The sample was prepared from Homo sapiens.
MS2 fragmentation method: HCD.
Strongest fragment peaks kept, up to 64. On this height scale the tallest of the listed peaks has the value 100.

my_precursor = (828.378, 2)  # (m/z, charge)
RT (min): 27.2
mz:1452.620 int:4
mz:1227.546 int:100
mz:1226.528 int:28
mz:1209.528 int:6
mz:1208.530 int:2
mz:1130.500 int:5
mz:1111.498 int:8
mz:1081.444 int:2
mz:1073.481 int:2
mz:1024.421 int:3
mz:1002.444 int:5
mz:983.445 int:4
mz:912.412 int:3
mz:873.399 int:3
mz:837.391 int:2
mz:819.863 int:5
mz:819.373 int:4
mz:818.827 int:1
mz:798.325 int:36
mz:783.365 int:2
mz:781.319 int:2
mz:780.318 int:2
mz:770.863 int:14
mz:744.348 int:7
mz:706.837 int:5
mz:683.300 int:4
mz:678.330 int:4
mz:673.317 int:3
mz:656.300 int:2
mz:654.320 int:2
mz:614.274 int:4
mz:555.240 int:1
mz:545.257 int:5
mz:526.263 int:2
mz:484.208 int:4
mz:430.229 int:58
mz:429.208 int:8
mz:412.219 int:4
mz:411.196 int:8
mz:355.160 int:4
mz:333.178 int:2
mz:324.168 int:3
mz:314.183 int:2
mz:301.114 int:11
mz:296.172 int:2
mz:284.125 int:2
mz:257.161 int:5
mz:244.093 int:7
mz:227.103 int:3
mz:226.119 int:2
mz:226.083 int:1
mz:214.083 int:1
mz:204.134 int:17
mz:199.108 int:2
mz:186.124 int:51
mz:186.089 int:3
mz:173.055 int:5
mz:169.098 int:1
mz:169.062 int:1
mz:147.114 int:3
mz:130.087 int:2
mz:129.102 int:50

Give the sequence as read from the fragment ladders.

The precursor at m/z 828.378 with charge 2+ has a neutral mass of 1654.741 Da.

y ladder as read from the C-terminus, with water plus a proton (19.018) as the base:
y1 147.114: +128.096 = K
y2 204.134: +57.020 = G
y3 333.178: +129.044 = E
y4 430.229: +97.051 = P
y5 545.257: +115.028 = D
y6 673.317: +128.060 = Q
y7 744.348: +71.031 = A
y8 873.399: +129.051 = E
y9 1002.444: +129.045 = E
y10 1073.481: +71.037 = A
y11 1130.500: +57.019 = G
y12 1227.546: +97.046 = P
What is left from the last y ion to MH+: 428.20 = a gap, left open

The b-ion series, read from the N-terminus, with a start of 1.007 (one proton):
b2 173.055: +172.048 = a gap that could be D + G
b3 244.093: +71.038 = A
b4 301.114: +57.021 = G
b5 429.208: +128.094 = K
b6 526.263: +97.055 = P
b(n) 654.320: +128.057 = a gap that could be Q, or A + G
b(n) 783.365: +129.045 = E
b(n) 912.412: +129.047 = E
b(n) 983.445: +71.033 = A
b(n) 1111.498: +128.053 = Q
b(n) 1226.528: +115.030 = D
b(n) 1452.620: +226.092 = a gap that could be E + P
What is left from the last b ion to MH+ less water: 185.12 = a gap that could be G + K

These singly charged ions give only part of the sequence: <gap 172.048>AGKPGAEEAQDPEGK.

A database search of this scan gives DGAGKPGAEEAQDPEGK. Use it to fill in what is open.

172.048: DG, 172.048 by calculation
The peptide's calculated mass is 1654.743 Da.

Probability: 99%
Peak annotations:
ion	m/z
y1-H2O	129.102
y1-NH3	130.087
y1	147.114
b2	173.055
internal-GAG	186.089
y2-H2O	186.124
internal-PE-CO	199.108
y2	204.134
b3-H2O	226.083
internal-PGA	226.119
internal-PE	227.103
b3	244.093
internal-AGK	257.161
internal-PEG	284.125
b4	301.114
internal-GAGK	314.183
y3	333.178
internal-PGAE	355.160
b5-H2O	411.196
y4-H2O	412.219
b5	429.208
y4	430.229
internal-PGAEE	484.208
b6	526.263
y5	545.257
internal-PGAEEA	555.240
y12++	614.274
b8	654.320
y6-NH3	656.300
y6	673.317
y13++	678.330
y14++	706.837
y7	744.348
y16++	770.863
b9	783.365
precursor-H2O++	819.373
precursor-NH3++	819.863
y8	873.399
b10	912.412
b11	983.445
y9	1002.444
y10	1073.481
b12	1111.498
y11	1130.500
b13-H2O	1208.530
y12-H2O	1209.528
b13	1226.528
y12	1227.546
b15	1452.620